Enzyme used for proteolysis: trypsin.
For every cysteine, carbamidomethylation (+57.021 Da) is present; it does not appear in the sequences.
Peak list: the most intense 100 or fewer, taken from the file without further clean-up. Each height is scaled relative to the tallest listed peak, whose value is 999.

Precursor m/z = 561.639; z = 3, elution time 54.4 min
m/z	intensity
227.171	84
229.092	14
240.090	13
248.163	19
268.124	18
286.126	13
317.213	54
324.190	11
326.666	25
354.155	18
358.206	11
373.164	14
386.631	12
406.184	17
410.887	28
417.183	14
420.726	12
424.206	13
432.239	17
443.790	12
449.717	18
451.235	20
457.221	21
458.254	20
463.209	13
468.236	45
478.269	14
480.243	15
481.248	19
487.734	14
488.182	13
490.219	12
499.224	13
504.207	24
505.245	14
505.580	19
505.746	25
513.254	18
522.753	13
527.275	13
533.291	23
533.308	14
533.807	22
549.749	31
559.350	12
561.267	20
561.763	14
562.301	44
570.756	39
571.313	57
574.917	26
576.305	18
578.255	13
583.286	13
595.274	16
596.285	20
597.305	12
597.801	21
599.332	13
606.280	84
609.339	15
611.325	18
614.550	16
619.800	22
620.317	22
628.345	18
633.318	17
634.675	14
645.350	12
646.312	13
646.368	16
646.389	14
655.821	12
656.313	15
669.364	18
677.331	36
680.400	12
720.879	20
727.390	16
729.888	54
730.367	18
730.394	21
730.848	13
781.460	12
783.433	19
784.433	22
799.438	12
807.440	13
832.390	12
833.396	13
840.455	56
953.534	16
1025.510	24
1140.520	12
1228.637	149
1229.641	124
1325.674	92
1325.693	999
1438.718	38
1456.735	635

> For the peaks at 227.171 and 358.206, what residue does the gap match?
With a residue mass of 131.040, methionine (M) matches the gap of 131.035.

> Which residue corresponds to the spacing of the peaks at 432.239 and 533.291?
The spacing of 101.052 matches threonine (T), whose residue mass is 101.048.

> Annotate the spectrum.
y3+ at 317.21; y4+ at 432.24; y5+ at 533.29; y6+ at 646.37; y7+ at 783.43; y8+ at 840.46; y8++ at 420.73; y9+ at 953.53; y11++ at 571.31; y12+ at 1228.64; y13+ at 1325.69; y14+ at 1456.74; b2+ at 227.17; b3+ at 358.21; b7+ at 730.37; y14-H2O+ at 1438.72; y12+ isotope at 1229.64

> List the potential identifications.
LIMPSTSIGHLTDAVK
Confidence in the match: 99%
Other possibilities: -

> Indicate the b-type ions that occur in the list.
b2, b3 and b7.

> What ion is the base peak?
It is y13+ at m/z 1325.693: the last 13 residues (PSTSIGHLTDAVK), charge 1+.